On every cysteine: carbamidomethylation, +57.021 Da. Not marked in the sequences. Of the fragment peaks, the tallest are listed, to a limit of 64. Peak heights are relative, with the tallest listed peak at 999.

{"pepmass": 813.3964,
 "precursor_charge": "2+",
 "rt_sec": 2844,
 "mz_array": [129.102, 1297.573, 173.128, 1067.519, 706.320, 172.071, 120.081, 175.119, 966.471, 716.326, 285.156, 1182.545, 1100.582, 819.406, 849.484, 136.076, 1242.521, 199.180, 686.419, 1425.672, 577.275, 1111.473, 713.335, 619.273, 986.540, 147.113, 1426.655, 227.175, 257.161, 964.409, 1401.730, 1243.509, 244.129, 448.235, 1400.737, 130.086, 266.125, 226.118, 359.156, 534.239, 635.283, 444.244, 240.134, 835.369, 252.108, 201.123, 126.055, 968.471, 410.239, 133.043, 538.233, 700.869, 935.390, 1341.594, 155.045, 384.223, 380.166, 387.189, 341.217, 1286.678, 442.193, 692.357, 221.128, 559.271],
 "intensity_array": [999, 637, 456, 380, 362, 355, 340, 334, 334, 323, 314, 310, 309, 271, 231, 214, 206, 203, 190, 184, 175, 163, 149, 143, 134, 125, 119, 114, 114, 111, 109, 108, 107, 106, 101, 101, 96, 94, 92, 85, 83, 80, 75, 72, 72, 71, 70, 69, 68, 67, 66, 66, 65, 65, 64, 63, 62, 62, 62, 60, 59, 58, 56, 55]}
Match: SIKDDTFIEECLR
Probability correct: 99%
Molecular formula: C69H112N18O25S | Theoretical neutral mass: 1624.7767 Da | Precursor error: +1.0 ppm | Share of listed intensity explained: 40% | Bond coverage: 10 of 12 | Neutral mass: 1624.778 Da
Ions assigned: 120.081 imm. F; 133.043 imm. C(cam); 173.128 a2; 175.119 y1; 201.123 b2; 359.156 internal-KDD; 444.244 b4; 448.235 y3; 559.271 b5; 577.275 y4; 706.320 y5; 713.335 y11^2; 819.406 y6; 966.471 y7; 1067.519 y8; 1182.545 y9; 1297.573 y10; 1425.672 y11

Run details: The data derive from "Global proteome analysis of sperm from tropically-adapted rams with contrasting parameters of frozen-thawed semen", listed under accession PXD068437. The material is from Ovis aries. Conditions of this sample: strain: hair sheep. The protease here was trypsin. Instrument for these spectra: Q Exactive Plus.